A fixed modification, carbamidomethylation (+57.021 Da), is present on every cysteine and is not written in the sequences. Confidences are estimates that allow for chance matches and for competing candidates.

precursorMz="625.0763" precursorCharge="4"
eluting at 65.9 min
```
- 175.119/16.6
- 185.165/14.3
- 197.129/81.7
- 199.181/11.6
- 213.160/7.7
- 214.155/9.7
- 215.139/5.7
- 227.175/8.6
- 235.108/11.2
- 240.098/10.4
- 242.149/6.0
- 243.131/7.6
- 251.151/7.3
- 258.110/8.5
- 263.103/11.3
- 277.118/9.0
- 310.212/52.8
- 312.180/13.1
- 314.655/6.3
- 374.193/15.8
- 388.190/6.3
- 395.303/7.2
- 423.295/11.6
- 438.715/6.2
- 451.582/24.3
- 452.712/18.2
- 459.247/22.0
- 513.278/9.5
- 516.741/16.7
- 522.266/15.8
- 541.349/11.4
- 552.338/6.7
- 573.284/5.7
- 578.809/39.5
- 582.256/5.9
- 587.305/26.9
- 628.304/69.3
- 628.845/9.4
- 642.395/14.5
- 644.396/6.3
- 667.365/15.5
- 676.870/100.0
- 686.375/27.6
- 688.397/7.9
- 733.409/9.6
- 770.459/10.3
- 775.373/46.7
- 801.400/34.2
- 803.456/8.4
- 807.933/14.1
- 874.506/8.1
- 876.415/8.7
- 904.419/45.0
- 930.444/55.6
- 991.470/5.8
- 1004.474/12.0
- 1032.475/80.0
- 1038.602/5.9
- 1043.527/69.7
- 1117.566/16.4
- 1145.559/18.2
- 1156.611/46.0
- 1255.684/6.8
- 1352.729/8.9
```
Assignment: LRNEDFEQLPVILEDVQFHR
Confidence: firm
Monoisotopic mass: 2496.2761 Da
Precursor mass error: -0.0 ppm
Explained intensity: 88%
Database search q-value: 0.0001
Source protein: Fatty acid synthase (PSYICH_LOCUS15116, A0A9P0DBQ1)
Organism: Psylliodes chrysocephalus
Precursor neutral mass: 2496.276 Da
Stretches of unproven order: L1-E4
Fragment matches: y1 (175.119), int. VI-CO (185.165), int. PV (197.129), int. IL-CO (199.181), int. VI (213.160), int. QL-CO (214.155), int. IL (227.175), int. DF-CO (235.108), int. EQ-H2O (240.098), int. QL (242.149), int. EQ (258.110), int. DF (263.103), int. FE (277.118), int. LPV (310.212), y2 (312.180), b5++ (314.655), b6++ (388.190), int. LPVI (423.295), y11+++ (451.582), b7++ (452.712), y3 (459.247), b4 (513.278), b8++ (516.741), y8++ (522.266), int. PVILE (552.338), b9++ (573.284), y9++ (578.809), y4 (587.305), b5 (628.304), int. PVILED (667.365), y11++ (676.870), y5 (686.375), y12++ (733.409), b6 (775.373), y6 (801.400), a7 (876.415), b7 (904.419), y7 (930.444), a8 (1004.474), b8 (1032.475), y8 (1043.527), a9 (1117.566), b9 (1145.559), y9 (1156.611), y10 (1255.684), y11 (1352.729)

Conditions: The biological source of the sample is Psylliodes chrysocephalus. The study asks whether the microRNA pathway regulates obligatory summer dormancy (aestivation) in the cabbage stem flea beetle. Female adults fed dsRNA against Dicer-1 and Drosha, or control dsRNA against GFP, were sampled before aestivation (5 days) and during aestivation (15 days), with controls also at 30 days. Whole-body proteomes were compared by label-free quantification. The sample was digested using trypsin. Instrument used: Q Exactive. Fragmentation used: HCD.